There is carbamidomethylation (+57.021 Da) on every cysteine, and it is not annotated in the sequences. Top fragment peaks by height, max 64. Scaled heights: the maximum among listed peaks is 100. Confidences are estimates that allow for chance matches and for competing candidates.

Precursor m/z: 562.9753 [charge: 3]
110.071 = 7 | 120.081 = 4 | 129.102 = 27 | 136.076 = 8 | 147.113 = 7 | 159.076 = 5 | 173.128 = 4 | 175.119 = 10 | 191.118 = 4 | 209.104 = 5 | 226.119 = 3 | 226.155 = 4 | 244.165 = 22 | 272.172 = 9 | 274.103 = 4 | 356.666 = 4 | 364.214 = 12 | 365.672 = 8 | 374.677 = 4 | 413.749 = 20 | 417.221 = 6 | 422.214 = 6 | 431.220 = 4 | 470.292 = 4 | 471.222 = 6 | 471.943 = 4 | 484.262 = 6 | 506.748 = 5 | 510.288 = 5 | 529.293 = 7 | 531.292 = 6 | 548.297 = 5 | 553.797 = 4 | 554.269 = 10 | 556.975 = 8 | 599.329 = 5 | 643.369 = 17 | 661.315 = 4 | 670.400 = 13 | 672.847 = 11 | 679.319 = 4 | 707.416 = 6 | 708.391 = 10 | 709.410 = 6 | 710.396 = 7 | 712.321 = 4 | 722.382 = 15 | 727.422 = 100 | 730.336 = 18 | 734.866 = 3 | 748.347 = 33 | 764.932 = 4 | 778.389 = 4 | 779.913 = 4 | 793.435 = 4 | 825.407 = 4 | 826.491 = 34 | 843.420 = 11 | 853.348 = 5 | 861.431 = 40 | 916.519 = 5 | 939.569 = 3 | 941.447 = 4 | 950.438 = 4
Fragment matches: y1 at 147.113, y2 at 244.165, y6 at 670.400, y7 at 727.422, y7(2+) at 364.214, y8 at 826.491, y8(2+) at 413.749, y9 at 939.569, y9(2+) at 470.292, y13(2+) at 643.369, y14(2+) at 707.416, y14(3+) at 471.943, y15(2+) at 764.932, y15(3+) at 510.288, y16(2+) at 793.435, y16(3+) at 529.293, b2 at 159.076, b3 at 274.103, b7 at 661.315, b8 at 748.347, b8(2+) at 374.677, b9 at 861.431, b9(2+) at 431.220, b14(2+) at 672.847, b15(2+) at 722.382, y1-H2O at 129.102, y2-H2O at 226.155, y7-NH3 at 710.396, b8-H2O at 730.336, b8-H2O(2+) at 365.672, b9-H2O at 843.420, b9-H2O(2+) at 422.214, prec-H2O(3+) at 556.975
Sequences that fit:
1. TGDKGTTSLVGGNRVPK | 99%
Formula: C70H123N23O25 | Theoretical neutral mass: 1685.9060 Da | Precursor mass error: -1.2 ppm | Explained intensity: 74% | Bond coverage: 12 of 16 | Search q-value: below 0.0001 | Protein match: Corrinoid adenosyltransferase (DWX27_17050, A0A3E4IQC7) | Residues whose order the peaks leave open: G5-T7, G12-R14

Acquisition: The enzyme used for digestion was trypsin. Instrument used: Orbitrap Exploris 480. Fragmentation used: HCD.